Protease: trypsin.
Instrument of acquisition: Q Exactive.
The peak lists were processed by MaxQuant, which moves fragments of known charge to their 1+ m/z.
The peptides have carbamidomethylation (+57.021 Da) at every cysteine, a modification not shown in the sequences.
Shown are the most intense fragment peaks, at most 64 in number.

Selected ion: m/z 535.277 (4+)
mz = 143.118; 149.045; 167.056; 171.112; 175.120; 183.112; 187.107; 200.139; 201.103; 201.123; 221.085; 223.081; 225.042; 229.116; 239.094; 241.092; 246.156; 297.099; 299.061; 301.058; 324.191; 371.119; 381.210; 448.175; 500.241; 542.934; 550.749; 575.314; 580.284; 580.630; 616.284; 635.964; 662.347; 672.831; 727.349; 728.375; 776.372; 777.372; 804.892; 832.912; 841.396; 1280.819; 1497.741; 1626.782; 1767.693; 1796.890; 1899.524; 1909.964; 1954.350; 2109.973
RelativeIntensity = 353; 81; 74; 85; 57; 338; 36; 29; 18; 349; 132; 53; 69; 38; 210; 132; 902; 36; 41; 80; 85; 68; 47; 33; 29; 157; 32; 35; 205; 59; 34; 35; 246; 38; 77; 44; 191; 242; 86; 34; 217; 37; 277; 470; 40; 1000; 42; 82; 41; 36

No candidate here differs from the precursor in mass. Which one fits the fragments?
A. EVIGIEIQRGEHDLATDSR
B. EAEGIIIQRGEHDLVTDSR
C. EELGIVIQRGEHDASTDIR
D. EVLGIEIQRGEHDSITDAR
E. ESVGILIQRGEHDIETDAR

Answer: D
b and y ions that find a matching peak: 11 for A, 2 for B, 5 for C, 13 for D and 2 for E.

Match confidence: 0.99
Fragment assignments:
internal LG-CO: 143.118
internal LG: 171.112
y1: 175.120
a2: 201.123
b2: 229.116
y2: 246.156
b3-H2O: 324.191
b4-H2O: 381.210
y14^3: 542.934
y10^2: 550.749
y5: 575.314
y15^3: 580.630
y6: 662.347
y7: 777.372
y14-H2O^2: 804.892
y13: 1497.741
y14: 1626.782
y16: 1796.890
y17: 1909.964